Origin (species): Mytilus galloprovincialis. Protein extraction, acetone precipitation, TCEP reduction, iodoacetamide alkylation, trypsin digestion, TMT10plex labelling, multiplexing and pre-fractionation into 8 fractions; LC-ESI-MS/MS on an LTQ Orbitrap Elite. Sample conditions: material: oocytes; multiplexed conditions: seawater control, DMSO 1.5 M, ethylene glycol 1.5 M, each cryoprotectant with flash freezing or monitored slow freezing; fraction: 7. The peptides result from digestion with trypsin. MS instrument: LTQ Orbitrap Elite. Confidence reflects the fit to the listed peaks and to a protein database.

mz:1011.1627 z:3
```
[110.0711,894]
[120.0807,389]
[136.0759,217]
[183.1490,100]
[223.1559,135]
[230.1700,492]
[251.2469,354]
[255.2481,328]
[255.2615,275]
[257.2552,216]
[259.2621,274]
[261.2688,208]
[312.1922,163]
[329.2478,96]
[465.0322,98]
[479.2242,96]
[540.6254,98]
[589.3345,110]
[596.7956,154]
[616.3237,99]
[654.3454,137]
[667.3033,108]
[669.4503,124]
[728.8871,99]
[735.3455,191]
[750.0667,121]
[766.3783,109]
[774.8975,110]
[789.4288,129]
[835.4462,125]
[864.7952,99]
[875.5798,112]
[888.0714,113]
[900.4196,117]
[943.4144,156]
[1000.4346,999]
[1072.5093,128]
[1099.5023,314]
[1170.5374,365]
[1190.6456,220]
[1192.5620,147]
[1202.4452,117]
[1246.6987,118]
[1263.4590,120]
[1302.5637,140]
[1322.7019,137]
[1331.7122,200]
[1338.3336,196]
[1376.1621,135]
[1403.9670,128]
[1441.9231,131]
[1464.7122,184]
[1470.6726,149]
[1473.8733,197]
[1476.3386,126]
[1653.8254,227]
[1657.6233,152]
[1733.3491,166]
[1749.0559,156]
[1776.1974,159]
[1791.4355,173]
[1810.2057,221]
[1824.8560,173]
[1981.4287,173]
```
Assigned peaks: y6 = 766.3783, y10 = 1190.6456, y12 +NC[Carbamidomethyl] = 1464.7122, b3 +[TMT6plex]-FYN = 654.3454, b5 +C[Carbamidomethyl]E = 943.4144, b6 +G = 1000.4346, b7 +V = 1099.5023, b8 +A = 1170.5374, internal PIT = 312.1922, imm. H = 110.0711, imm. F = 120.0807, imm. Y = 136.0759, intact tag = 230.1700
ID: [TMT6plex]-FYNC[Carbamidomethyl]EGVAFHINC[Carbamidomethyl]PITLLYNSNR - 90%
Error: -0.7 ppm; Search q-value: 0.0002; From protein: Chitin-binding type-2 domain-containing protein (MGAL_10B026375, A0A8B6G2X8); Organism: Mytilus galloprovincialis; Measured neutral mass: 3030.466 Da; Residues the ladder does not order: F1-N3, C4-E5, F9-I11, N12-C13, P14-L17, L18-R23